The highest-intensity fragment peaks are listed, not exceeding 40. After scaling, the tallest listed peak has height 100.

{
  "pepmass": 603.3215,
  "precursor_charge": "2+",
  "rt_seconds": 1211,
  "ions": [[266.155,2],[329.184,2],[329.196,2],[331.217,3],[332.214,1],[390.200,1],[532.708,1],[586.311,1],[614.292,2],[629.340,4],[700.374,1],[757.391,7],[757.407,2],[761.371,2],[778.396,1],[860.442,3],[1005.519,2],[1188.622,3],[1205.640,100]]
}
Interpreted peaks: 329.196 = y3 +PGR, 629.340 = y6 +TAQ, 700.374 = y7 +A, 757.391 = y8 +G, 1005.519 = y10 +TF, 1205.640 = precursor
Best match: VTTFGATAQPGR
Probability: 0.90
Runners-up: n/a
Monoisotopic mass: 1204.6200 Da
Mass error: +7.0 ppm
Share of listed intensity explained: 83%
Bonds covered: 5 of 11
Taxon: Caulobacter vibrioides
Precursor neutral mass: 1204.628 Da

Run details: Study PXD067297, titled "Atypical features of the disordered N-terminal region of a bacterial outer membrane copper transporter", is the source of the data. In terms of species, the sample is from Caulobacter vibrioides NA1000. Peptides were produced with trypsin as the protease. Instrument used: timsTOF Pro.